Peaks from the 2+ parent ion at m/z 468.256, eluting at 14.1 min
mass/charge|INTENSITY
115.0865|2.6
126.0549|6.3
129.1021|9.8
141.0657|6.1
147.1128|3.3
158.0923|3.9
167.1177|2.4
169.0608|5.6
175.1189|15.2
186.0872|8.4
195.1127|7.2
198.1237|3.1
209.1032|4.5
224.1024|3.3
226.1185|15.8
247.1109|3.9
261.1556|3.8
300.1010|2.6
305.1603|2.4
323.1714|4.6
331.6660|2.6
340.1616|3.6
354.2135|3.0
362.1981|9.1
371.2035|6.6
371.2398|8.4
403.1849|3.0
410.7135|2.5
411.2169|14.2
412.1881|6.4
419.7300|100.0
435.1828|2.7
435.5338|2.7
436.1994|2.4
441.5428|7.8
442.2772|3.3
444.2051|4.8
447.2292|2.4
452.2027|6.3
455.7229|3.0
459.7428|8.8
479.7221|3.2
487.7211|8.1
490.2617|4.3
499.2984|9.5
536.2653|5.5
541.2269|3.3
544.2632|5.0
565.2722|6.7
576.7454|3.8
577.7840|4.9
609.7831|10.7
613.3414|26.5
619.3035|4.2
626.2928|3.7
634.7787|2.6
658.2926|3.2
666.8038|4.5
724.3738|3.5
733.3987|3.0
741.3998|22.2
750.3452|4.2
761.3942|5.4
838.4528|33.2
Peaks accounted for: 175.1189 (y1), 371.2398 (y3), 442.2772 (y4), 499.2984 (y5), 613.3414 (y6), 741.3998 (y7), 371.2035 (y7++), 838.4528 (y8), 419.7300 (y8++), 195.1127 (b2), 323.1714 (b3), 565.2722 (b6), 761.3942 (b8), 158.0923 (y1-NH3), 354.2135 (y3-NH3), 724.3738 (y7-NH3), 411.2169 (y8-NH3++), 305.1603 (b3-H2O), 167.1177 (a2), 733.3987 (a8), 459.7428 (p-NH3++), 198.1237 (PQ-CO internal), 226.1185 (PQ internal), 340.1616 (PQN internal)
Possible identities:
  PPQNGAPVR (prob. 99%)
PTMs: none; Formula: C40H66N14O12; Calculated monoisotopic mass: 934.4985 Da; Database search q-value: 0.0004; Cleavage: one end was not made by the enzyme; Order not shown by the fragments: P7-V8

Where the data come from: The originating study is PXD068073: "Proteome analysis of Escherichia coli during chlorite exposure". Sample origin: Escherichia coli. Proteolysis: trypsin. The instrument used was Orbitrap Astral.